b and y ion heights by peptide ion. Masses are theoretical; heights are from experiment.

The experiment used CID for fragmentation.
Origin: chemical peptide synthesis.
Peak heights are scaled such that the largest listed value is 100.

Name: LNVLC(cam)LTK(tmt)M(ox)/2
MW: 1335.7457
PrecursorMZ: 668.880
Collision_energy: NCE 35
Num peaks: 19
228.134 19 b2
327.203 35 b3
369.225 2 y4 2+
440.287 17 b4
449.240 10 y5 2+
505.782 37 y6 2+
523.311 56 y2
555.317 29 y7 2+
586.357 100 b8 2+
600.317 19 b5
612.338 35 y8 2+
624.359 88 y3
713.401 21 b6
737.443 50 y4
814.449 13 b7
897.474 94 y5
1010.558 37 y6
1109.626 4 y7
1171.707 8 b8

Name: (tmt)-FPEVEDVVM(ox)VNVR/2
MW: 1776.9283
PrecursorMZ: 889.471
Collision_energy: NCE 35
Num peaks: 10
377.239 56 b1
603.334 22 b3
831.445 11 b5
832.471 33 y7
946.472 56 b6
947.498 22 y8
1045.540 11 b7
1144.609 11 b8
1175.609 11 y10
1401.704 100 y12

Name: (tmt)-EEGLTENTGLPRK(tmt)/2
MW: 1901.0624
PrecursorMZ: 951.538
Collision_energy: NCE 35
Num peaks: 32
359.213 36 b1
376.276 40 y1
450.795 1 y6 2+
488.255 50 b2
507.816 8 y7 2+
532.377 4 y2
545.277 33 b3
572.338 3 y8 2+
622.862 7 y9 2+
629.430 94 y3
658.361 49 b4
679.404 4 y10 2+
707.914 72 y11 2+
742.514 11 y4
759.409 39 b5
763.904 43 b12 2+
772.436 43 y12 2+
799.535 42 y5
888.451 85 b6
900.583 35 y6
1002.494 25 b7
1014.626 100 y7
1103.542 12 b8
1143.668 39 y8
1160.563 29 b9
1244.716 78 y9
1273.647 97 b10
1357.800 10 y10
1370.700 1 b11
1414.822 93 y11
1526.801 42 b12
1543.864 47 y12

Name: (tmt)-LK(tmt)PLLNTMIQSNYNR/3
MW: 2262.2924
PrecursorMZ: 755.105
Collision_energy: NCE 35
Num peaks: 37
289.162 2 y2
343.254 10 b1
350.760 21 b2 2+
399.286 3 b3 2+
447.725 1 y7 2+
452.225 3 y3
455.828 37 b4 2+
513.245 45 y8 2+
566.268 8 y4
620.791 100 y10 2+
653.300 35 y5
677.333 16 y11 2+
700.512 15 b2
733.875 40 y12 2+
741.978 17 b9 2+
781.359 43 y6
782.401 16 y13 2+
797.565 8 b3
806.007 15 b10 2+
849.523 5 b11 2+
894.443 47 y7
906.544 8 b12 2+
910.649 5 b4
961.030 16 y14 2+
988.076 8 b13 2+
1023.733 9 b5
1025.483 24 y8
1045.098 18 b14 2+
1126.531 14 y9
1137.776 4 b6
1238.824 2 b7
1240.574 18 y10
1353.658 8 y11
1369.864 3 b8
1466.742 3 y12
1482.948 2 b9
1563.795 10 y13

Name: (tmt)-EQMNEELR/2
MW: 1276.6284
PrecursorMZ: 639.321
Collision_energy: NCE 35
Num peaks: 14
288.203 76 y2
359.213 19 b1
417.246 19 y3
460.219 1 y7 2+
487.271 22 b2
546.288 4 y4
618.312 18 b3
660.331 6 y5
732.355 21 b4
791.372 11 y6
861.397 47 b5
919.430 20 y7
990.440 100 b6
1103.524 23 b7

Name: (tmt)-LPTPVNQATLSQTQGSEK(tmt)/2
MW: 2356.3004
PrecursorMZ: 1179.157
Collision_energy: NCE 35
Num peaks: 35
343.254 30 b1
376.276 37 y1
505.318 19 y2
541.355 26 b3
592.350 23 y3
603.830 5 y9 2+
649.372 35 y4
689.872 16 y11 2+
737.476 21 b5
777.430 7 y5
851.519 33 b6
860.457 5 y14 2+
878.478 19 y6
908.984 14 y15 2+
959.508 5 y16 2+
979.577 14 b7
1006.537 33 y7
1008.034 56 y17 2+
1050.615 5 b8
1093.569 93 y8
1151.662 100 b9
1206.653 23 y9
1264.746 30 b10
1307.700 49 y10
1351.778 12 b11
1378.738 26 y11
1479.837 14 b12
1506.796 21 y12
1580.885 7 b13
1620.839 35 y13
1708.943 14 b14
1816.960 40 y15
1852.997 2 b16
1918.008 2 y16
1982.039 14 b17

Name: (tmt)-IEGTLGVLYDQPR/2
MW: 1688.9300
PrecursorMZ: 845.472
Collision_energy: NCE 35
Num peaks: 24
272.172 3 y2
343.254 14 b1
400.230 66 y3
472.297 24 b2
515.257 4 y4
529.318 6 b3
530.793 1 y9 2+
630.366 16 b4
678.321 8 y5
743.450 16 b5
791.405 14 y6
800.472 18 b6
890.473 5 y7
899.540 28 b7
947.495 26 y8
1012.624 23 b8
1060.579 12 y9
1161.626 6 y10
1175.687 9 b9
1218.648 31 y11
1290.714 100 b10
1347.690 30 y12
1418.773 13 b11
1515.826 3 b12

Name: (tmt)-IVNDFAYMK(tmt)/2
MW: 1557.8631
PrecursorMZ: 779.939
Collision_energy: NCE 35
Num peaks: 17
343.254 25 b1
376.276 28 y1
442.323 16 b2
507.316 15 y2
556.366 8 b3
608.815 2 y8 2+
670.380 30 y3
671.393 100 b4
741.417 26 y4
818.461 13 b5
888.485 83 y5
889.498 43 b6
1003.512 10 y6
1052.561 18 b7
1117.555 31 y7
1183.602 16 b8
1216.623 37 y8

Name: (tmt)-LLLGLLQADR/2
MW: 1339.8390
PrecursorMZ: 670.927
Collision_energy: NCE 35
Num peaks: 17
290.146 2 y2
343.254 61 b1
361.183 3 y3
456.338 74 b2
489.242 7 y4
569.422 60 b3
602.326 19 y5
626.444 42 b4
715.410 11 y6
739.528 77 b5
772.431 100 y7
852.612 44 b6
885.515 80 y8
980.671 28 b7
998.599 87 y9
1051.708 11 b8
1166.735 84 b9

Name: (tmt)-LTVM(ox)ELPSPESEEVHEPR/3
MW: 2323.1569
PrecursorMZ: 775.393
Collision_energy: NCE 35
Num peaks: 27
272.172 5 y2
343.254 3 b1
401.214 3 y3
444.302 2 b2
491.733 2 y8 2+
538.273 4 y4
543.370 4 b3
604.781 10 y10 2+
637.342 2 y5
648.297 2 y11 2+
690.406 4 b4
696.823 22 y12 2+
753.365 100 y13 2+
817.886 3 y14 2+
819.448 16 b5
895.427 2 y7
932.532 21 b6
962.482 5 b15 2+
982.459 4 y8
991.462 2 y17 2+
1027.004 13 b16 2+
1075.530 3 b17 2+
1111.501 1 y9
1116.617 5 b8
1208.554 9 y10
1295.586 2 y11
1392.639 11 y12